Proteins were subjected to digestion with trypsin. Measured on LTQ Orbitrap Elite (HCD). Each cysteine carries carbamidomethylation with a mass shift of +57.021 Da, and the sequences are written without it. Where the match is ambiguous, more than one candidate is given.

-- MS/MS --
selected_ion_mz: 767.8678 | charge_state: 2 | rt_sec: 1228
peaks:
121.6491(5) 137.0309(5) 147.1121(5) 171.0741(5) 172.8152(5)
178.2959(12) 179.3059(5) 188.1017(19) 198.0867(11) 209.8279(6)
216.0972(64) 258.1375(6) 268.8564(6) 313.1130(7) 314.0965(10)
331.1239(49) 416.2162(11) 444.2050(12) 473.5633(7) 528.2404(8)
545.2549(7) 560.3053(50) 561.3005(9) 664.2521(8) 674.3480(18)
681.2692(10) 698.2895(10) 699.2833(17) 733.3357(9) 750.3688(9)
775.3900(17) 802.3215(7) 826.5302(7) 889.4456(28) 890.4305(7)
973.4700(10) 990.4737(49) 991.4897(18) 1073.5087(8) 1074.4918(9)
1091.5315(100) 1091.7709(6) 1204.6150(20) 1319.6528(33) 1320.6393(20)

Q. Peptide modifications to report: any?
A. No.

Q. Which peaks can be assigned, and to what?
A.
m/z 147.1121: y1
m/z 560.3053: y5
m/z 674.3480: y6
m/z 775.3900: y7
m/z 889.4456: y8
m/z 990.4737: y9
m/z 1091.5315: y10
m/z 1204.6150: y11
m/z 1319.6528: y12
m/z 216.0972: b2
m/z 331.1239: b3
m/z 444.2050: b4
m/z 545.2549: b5
m/z 973.4700: y9-17
m/z 1073.5087: y10-18
m/z 1074.4918: y10-17
m/z 198.0867: b2-18
m/z 313.1130: b3-18
m/z 314.0965: b3-17
m/z 188.1017: a2
m/z 416.2162: a4

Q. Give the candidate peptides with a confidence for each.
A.
1. NTDITTNTNPSTQK - firm, 99%

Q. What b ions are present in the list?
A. b2, b3, b4 and b5.